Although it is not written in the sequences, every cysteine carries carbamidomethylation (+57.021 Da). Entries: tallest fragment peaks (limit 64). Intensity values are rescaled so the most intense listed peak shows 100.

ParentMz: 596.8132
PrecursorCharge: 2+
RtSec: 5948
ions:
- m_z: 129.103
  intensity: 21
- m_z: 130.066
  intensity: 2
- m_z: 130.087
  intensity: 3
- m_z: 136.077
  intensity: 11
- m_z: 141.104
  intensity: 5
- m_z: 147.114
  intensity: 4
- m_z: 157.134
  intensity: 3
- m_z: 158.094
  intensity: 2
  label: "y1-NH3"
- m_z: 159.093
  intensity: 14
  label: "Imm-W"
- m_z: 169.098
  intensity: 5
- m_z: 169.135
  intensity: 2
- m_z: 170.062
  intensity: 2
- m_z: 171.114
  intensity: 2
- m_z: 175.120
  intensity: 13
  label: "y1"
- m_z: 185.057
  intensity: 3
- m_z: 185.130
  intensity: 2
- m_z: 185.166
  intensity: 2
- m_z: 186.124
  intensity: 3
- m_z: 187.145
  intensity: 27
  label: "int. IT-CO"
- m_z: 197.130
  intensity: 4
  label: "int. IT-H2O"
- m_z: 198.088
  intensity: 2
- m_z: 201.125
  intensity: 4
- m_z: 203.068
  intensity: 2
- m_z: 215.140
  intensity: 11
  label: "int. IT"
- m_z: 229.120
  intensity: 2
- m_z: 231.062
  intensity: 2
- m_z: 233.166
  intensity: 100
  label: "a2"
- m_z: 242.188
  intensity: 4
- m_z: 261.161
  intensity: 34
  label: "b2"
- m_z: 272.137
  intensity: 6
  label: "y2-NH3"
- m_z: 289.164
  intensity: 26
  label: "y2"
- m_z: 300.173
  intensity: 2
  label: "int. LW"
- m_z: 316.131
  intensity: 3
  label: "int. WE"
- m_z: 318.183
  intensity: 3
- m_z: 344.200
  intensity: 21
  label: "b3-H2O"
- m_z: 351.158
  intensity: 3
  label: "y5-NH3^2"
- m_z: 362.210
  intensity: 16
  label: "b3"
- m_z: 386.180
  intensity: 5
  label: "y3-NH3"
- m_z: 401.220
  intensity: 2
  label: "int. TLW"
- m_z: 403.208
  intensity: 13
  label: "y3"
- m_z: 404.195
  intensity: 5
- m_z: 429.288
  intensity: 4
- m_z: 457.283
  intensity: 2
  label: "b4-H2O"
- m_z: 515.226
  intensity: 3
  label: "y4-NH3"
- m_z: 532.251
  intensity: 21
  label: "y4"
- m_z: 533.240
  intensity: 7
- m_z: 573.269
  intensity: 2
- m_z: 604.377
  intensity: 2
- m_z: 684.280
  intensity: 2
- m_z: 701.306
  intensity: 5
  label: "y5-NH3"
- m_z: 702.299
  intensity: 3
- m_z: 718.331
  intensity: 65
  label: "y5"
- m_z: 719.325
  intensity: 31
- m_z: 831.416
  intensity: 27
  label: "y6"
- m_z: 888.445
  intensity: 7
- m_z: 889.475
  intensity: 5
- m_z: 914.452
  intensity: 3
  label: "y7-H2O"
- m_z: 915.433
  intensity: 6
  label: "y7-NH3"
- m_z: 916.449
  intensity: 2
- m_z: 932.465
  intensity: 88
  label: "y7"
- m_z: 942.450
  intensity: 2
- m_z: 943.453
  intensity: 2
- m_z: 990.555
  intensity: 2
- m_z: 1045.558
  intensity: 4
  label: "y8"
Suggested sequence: FITLWENNR
Confidence in the match: near certain
Lower-ranked matches: -
Modified residues: none
Chemical formula: C55H81N15O15
Error: +6.9 ppm
Share of listed intensity explained: 76%
Cleavages seen: 8 of 8
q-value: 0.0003
Neutral mass: 1191.612 Da
Order not shown by the fragments: none

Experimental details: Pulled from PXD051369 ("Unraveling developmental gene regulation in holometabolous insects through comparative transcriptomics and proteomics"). Material from Bombyx mori was analysed. Protease: trypsin. Instrument and fragmentation method: Orbitrap Exploris 480, HCD.